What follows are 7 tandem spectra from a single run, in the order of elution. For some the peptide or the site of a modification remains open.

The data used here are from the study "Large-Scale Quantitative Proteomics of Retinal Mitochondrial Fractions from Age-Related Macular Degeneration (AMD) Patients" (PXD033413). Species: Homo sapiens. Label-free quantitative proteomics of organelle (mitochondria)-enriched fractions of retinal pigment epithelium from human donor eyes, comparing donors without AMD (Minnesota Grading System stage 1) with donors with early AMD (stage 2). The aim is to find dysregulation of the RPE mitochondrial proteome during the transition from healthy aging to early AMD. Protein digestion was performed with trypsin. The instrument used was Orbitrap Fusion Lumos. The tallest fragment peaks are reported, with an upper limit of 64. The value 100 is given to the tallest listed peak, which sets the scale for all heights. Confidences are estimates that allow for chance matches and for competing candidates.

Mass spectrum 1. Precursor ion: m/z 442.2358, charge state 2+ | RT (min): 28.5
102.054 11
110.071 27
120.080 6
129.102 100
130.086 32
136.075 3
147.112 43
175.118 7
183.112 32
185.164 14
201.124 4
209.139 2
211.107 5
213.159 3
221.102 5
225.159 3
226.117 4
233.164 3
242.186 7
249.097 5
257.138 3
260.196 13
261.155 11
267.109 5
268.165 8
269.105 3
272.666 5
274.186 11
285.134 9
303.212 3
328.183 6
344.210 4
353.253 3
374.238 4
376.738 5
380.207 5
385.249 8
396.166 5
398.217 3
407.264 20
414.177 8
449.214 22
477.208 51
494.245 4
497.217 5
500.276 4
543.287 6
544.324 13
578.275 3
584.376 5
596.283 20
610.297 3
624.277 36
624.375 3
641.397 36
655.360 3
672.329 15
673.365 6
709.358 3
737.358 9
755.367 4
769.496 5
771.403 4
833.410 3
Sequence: E(-18.01)VEHFLK
Posterior probability: 0.80
Not ruled out: EVE(-18.01)HFLK [0.05]
Same sequence; the site is what is uncertain.
Peak identities (best match):
102.054 11 imm. E
110.071 27 imm. H
120.080 6 imm. F
129.102 100 y1-H2O
130.086 32 y1-NH3
136.075 3 unknown
147.112 43 y1
175.118 7 unknown
183.112 32 a2
185.164 14 unknown
201.124 4 unknown
209.139 2 unknown
211.107 5 b2
213.159 3 unknown
221.102 5 unknown
225.159 3 unknown
226.117 4 unknown
233.164 3 unknown
242.186 7 y2-H2O
249.097 5 EH-H2O internal
257.138 3 HF-CO internal
260.196 13 y2
261.155 11 unknown
267.109 5 EH internal
268.165 8 unknown
269.105 3 unknown
272.666 5 y4++
274.186 11 unknown
285.134 9 HF internal
303.212 3 unknown
328.183 6 y5-H2O++
344.210 4 unknown
353.253 3 unknown
374.238 4 unknown
376.738 5 unknown
380.207 5 unknown
385.249 8 unknown
396.166 5 EHF-H2O internal
398.217 3 HFL internal
407.264 20 y3
414.177 8 EHF internal
449.214 22 a4
477.208 51 b4
494.245 4 unknown
497.217 5 unknown
500.276 4 unknown
543.287 6 unknown
544.324 13 y4
578.275 3 unknown
584.376 5 unknown
596.283 20 a5
610.297 3 unknown
624.277 36 b5
624.375 3 unknown
641.397 36 unknown
655.360 3 y5-H2O
672.329 15 unknown
673.365 6 y5
709.358 3 unknown
737.358 9 b6
755.367 4 unknown
769.496 5 unknown
771.403 4 unknown
833.410 3 unknown

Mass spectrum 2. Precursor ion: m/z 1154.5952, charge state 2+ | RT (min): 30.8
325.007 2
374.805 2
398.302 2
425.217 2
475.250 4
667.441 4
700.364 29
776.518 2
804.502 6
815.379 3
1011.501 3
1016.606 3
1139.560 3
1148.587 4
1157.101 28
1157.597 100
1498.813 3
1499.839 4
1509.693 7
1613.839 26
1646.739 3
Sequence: GKDLGTQNHTSELILSSPPGQK at M+1
Posterior probability: 0.30
Peak identities:
325.007 2 unknown
374.805 2 unknown
398.302 2 unknown
425.217 2 unknown
475.250 4 unknown
667.441 4 unknown
700.364 29 b7
776.518 2 unknown
804.502 6 unknown
815.379 3 unknown
1011.501 3 unknown
1016.606 3 unknown
1139.560 3 b11
1148.587 4 unknown
1157.101 28 unknown
1157.597 100 unknown
1498.813 3 unknown
1499.839 4 unknown
1509.693 7 unknown
1613.839 26 unknown
1646.739 3 unknown

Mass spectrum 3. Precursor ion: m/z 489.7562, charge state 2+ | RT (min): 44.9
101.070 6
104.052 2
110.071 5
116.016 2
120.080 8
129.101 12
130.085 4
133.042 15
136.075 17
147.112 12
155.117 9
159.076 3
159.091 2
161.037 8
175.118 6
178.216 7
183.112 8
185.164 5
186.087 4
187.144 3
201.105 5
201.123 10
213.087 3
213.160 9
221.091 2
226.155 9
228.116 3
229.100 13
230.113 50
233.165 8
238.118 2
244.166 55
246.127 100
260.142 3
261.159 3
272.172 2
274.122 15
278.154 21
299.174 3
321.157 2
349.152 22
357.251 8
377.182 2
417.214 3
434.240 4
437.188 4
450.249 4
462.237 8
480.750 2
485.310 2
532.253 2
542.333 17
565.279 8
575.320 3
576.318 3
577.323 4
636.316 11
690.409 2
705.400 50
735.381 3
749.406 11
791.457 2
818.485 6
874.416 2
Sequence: C(+57.02)LYGQLPK
Posterior probability: 0.99
Formula: C44H71N11O12S | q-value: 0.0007 | Protein: Glutathione S-transferase P (GSTP1, P09211) | Residues the ladder does not order: none
Peak identities:
101.070 6 imm. Q
104.052 2 unknown
110.071 5 unknown
116.016 2 unknown
120.080 8 unknown
129.101 12 y1-H2O
130.085 4 y1-NH3
133.042 15 a1
136.075 17 imm. Y
147.112 12 y1
155.117 9 unknown
159.076 3 unknown
159.091 2 unknown
161.037 8 unknown
175.118 6 unknown
178.216 7 unknown
183.112 8 unknown
185.164 5 unknown
186.087 4 GQ internal
187.144 3 unknown
201.105 5 unknown
201.123 10 unknown
213.087 3 unknown
213.160 9 unknown
221.091 2 YG internal
226.155 9 y2-H2O
228.116 3 unknown
229.100 13 unknown
230.113 50 unknown
233.165 8 unknown
238.118 2 unknown
244.166 55 y2
246.127 100 a2
260.142 3 unknown
261.159 3 unknown
272.172 2 unknown
274.122 15 b2
278.154 21 unknown
299.174 3 GQL internal
321.157 2 unknown
349.152 22 YGQ internal
357.251 8 y3
377.182 2 unknown
417.214 3 unknown
434.240 4 unknown
437.188 4 b3
450.249 4 unknown
462.237 8 LYGQ internal
480.750 2 prec-H2O++
485.310 2 y4
532.253 2 unknown
542.333 17 y5
565.279 8 unknown
575.320 3 unknown
576.318 3 unknown
577.323 4 unknown
636.316 11 unknown
690.409 2 unknown
705.400 50 y6
735.381 3 unknown
749.406 11 unknown
791.457 2 unknown
818.485 6 y7
874.416 2 unknown

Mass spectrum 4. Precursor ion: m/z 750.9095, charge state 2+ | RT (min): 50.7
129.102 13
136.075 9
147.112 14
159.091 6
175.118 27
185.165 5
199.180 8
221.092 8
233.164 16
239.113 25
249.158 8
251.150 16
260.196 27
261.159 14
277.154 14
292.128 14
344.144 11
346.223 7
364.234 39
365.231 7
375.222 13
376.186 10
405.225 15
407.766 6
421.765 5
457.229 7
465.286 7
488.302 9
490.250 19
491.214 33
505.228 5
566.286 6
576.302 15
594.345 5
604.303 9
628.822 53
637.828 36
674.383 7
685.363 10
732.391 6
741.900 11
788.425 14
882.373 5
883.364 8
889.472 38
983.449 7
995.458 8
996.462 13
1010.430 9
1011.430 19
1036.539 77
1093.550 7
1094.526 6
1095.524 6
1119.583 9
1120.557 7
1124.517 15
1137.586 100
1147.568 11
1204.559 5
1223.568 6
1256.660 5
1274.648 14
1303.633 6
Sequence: ILHTFTNSVIAER
Posterior probability: 0.99
Formula: C67H109N19O20 | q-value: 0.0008 | Protein: Cytochrome P450 4V2 (CYP4V2, Q6ZWL3) | Residues the ladder does not order: S8-E12
Peak identities:
129.102 13 unknown
136.075 9 unknown
147.112 14 unknown
159.091 6 unknown
175.118 27 y1
185.165 5 unknown
199.180 8 a2
221.092 8 unknown
233.164 16 unknown
239.113 25 HT internal
249.158 8 unknown
251.150 16 LH internal
260.196 27 unknown
261.159 14 unknown
277.154 14 unknown
292.128 14 unknown
344.144 11 unknown
346.223 7 b3-H2O
364.234 39 b3
365.231 7 unknown
375.222 13 unknown
376.186 10 unknown
405.225 15 unknown
407.766 6 unknown
421.765 5 unknown
457.229 7 unknown
465.286 7 b4
488.302 9 unknown
490.250 19 unknown
491.214 33 unknown
505.228 5 unknown
566.286 6 unknown
576.302 15 unknown
594.345 5 b5-H2O
604.303 9 unknown
628.822 53 y11-H2O++
637.828 36 y11++
674.383 7 y6
685.363 10 y12-H2O++
732.391 6 unknown
741.900 11 prec-H2O++
788.425 14 y7
882.373 5 unknown
883.364 8 unknown
889.472 38 y8
983.449 7 unknown
995.458 8 unknown
996.462 13 unknown
1010.430 9 unknown
1011.430 19 unknown
1036.539 77 y9
1093.550 7 unknown
1094.526 6 unknown
1095.524 6 unknown
1119.583 9 y10-H2O
1120.557 7 y10-NH3
1124.517 15 unknown
1137.586 100 y10
1147.568 11 unknown
1204.559 5 unknown
1223.568 6 unknown
1256.660 5 unknown
1274.648 14 y11
1303.633 6 unknown

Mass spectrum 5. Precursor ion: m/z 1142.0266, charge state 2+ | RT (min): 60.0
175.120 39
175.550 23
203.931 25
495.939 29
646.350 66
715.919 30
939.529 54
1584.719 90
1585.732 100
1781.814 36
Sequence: C(+57.02)AGVNPVPC(+57.02)NC(+57.02)NPPVPTVSSR at M+1
Posterior probability: 0.60
Peak identities:
175.120 39 y1
175.550 23 unknown
203.931 25 unknown
495.939 29 unknown
646.350 66 y6
715.919 30 unknown
939.529 54 y9
1584.719 90 y14
1585.732 100 y14 M+1
1781.814 36 unknown

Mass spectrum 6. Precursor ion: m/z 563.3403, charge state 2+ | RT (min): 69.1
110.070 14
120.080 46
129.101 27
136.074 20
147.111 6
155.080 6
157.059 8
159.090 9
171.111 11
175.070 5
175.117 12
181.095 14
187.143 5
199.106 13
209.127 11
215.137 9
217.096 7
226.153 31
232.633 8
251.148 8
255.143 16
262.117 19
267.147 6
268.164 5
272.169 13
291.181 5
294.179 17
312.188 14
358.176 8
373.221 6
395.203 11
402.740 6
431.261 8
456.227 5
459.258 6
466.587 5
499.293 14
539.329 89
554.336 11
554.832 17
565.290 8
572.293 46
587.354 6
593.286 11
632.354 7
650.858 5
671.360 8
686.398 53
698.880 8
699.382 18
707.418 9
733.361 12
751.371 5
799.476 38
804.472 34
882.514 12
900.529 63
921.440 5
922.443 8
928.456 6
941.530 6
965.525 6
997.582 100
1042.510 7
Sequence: KPTLFPAVPR
Posterior probability: 0.99
Formula: C54H88N14O12 | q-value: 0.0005 | Protein: Long-chain-fatty-acid--CoA ligase 5 (ACSL5, Q9ULC5) | Residues the ladder does not order: P6-V8
Peak identities:
110.070 14 unknown
120.080 46 imm. F
129.101 27 unknown
136.074 20 unknown
147.111 6 unknown
155.080 6 unknown
157.059 8 unknown
159.090 9 unknown
171.111 11 AV internal
175.070 5 unknown
175.117 12 y1
181.095 14 PT-H2O internal
187.143 5 TL-CO internal
199.106 13 PT internal
209.127 11 b2-NH3
215.137 9 TL internal
217.096 7 unknown
226.153 31 b2
232.633 8 unknown
251.148 8 unknown
255.143 16 y2-NH3
262.117 19 unknown
267.147 6 unknown
268.164 5 PAV internal
272.169 13 y2
291.181 5 unknown
294.179 17 b5++
312.188 14 PTL internal
358.176 8 unknown
373.221 6 unknown
395.203 11 unknown
402.740 6 unknown
431.261 8 unknown
456.227 5 unknown
459.258 6 PTLF internal
466.587 5 unknown
499.293 14 y9++
539.329 89 y5
554.336 11 prec-H2O++
554.832 17 prec-NH3++
565.290 8 unknown
572.293 46 unknown
587.354 6 b5
593.286 11 unknown
632.354 7 unknown
650.858 5 unknown
671.360 8 unknown
686.398 53 y6
698.880 8 unknown
699.382 18 unknown
707.418 9 unknown
733.361 12 unknown
751.371 5 unknown
799.476 38 y7
804.472 34 unknown
882.514 12 y8-H2O
900.529 63 y8
921.440 5 unknown
922.443 8 unknown
928.456 6 unknown
941.530 6 unknown
965.525 6 unknown
997.582 100 y9
1042.510 7 unknown

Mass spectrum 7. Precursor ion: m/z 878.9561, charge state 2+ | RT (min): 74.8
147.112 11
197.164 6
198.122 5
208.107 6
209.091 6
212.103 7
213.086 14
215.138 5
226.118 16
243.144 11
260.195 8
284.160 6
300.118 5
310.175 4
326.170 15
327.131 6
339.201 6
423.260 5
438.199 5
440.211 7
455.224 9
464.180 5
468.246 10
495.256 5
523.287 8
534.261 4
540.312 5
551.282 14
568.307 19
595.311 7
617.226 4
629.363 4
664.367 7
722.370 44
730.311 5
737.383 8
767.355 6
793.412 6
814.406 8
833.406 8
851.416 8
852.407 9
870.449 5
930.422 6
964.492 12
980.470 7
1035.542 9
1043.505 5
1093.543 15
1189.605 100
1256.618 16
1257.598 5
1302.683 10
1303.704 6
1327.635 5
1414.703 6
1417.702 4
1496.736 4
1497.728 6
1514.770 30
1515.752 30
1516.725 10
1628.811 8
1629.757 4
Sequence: KITSAYLQDIENAYK
Posterior probability: 0.99
Formula: C79H125N19O26 | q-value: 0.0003 | Protein: NADH dehydrogenase [ubiquinone] 1 alpha subcomplex subunit 10, mitochondrial (NDUFA10, O95299) | Residues the ladder does not order: I10-E11, N12-A13
Peak identities:
147.112 11 y1
197.164 6 unknown
198.122 5 unknown
208.107 6 unknown
209.091 6 unknown
212.103 7 unknown
213.086 14 unknown
215.138 5 unknown
226.118 16 unknown
243.144 11 unknown
260.195 8 unknown
284.160 6 unknown
300.118 5 unknown
310.175 4 y2
326.170 15 unknown
327.131 6 unknown
339.201 6 unknown
423.260 5 unknown
438.199 5 unknown
440.211 7 unknown
455.224 9 unknown
464.180 5 unknown
468.246 10 unknown
495.256 5 y4
523.287 8 unknown
534.261 4 unknown
540.312 5 unknown
551.282 14 unknown
568.307 19 unknown
595.311 7 unknown
617.226 4 unknown
629.363 4 unknown
664.367 7 b6
722.370 44 unknown
730.311 5 unknown
737.383 8 y6
767.355 6 unknown
793.412 6 unknown
814.406 8 unknown
833.406 8 unknown
851.416 8 unknown
852.407 9 y7
870.449 5 prec-NH3++
930.422 6 unknown
964.492 12 unknown
980.470 7 y8
1035.542 9 unknown
1043.505 5 unknown
1093.543 15 y9
1189.605 100 unknown
1256.618 16 y10
1257.598 5 unknown
1302.683 10 unknown
1303.704 6 unknown
1327.635 5 y11
1414.703 6 y12
1417.702 4 unknown
1496.736 4 unknown
1497.728 6 y13-H2O
1514.770 30 unknown
1515.752 30 y13
1516.725 10 unknown
1628.811 8 y14
1629.757 4 unknown